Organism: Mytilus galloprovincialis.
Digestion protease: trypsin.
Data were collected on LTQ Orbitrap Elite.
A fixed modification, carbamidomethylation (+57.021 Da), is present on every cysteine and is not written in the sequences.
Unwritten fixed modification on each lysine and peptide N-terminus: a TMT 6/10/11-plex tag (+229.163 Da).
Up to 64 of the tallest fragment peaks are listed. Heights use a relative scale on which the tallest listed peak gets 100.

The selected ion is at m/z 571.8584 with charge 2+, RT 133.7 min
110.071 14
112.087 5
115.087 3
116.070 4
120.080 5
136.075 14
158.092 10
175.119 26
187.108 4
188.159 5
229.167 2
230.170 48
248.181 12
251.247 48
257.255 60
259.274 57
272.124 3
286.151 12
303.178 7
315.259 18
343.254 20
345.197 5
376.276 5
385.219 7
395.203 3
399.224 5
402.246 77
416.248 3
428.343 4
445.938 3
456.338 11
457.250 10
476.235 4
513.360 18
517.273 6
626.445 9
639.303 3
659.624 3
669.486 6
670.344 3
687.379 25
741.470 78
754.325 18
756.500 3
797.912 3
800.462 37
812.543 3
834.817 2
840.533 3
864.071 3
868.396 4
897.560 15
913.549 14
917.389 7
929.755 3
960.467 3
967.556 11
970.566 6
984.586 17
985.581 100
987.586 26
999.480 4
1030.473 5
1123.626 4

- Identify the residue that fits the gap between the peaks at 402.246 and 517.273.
  Observed 115.027, residue mass 115.027, matched to aspartate (D).

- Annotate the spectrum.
  y1 +R 175.119, y3 +GA 303.178, y4 +V 402.246, y5 +D 517.273, y7 +GI 687.379, y8 +L 800.462, b1 +L 343.254, b2 +L 456.338, b3 +G 513.360, b4 +I 626.445, b5 +D 741.470, b6 +V 840.533, b7 +G 897.560, y1-NH3 158.092, y3-NH3 286.151, y4-NH3 385.219, a1 315.259, a2 428.343, a6 812.543, internal DVG 272.124, internal LGID 399.224, immonium R-NH3 112.087, intact tag 230.170

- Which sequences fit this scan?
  {"LLGIDVGAR": "very high"}

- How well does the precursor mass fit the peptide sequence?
  Error 0.0 ppm vs. calculated m/z 571.8584.

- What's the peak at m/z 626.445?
  What appears at m/z 626.445 is b4, namely the first 4 residues (LLGI), charge 1+.

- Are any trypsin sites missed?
  Zero missed sites.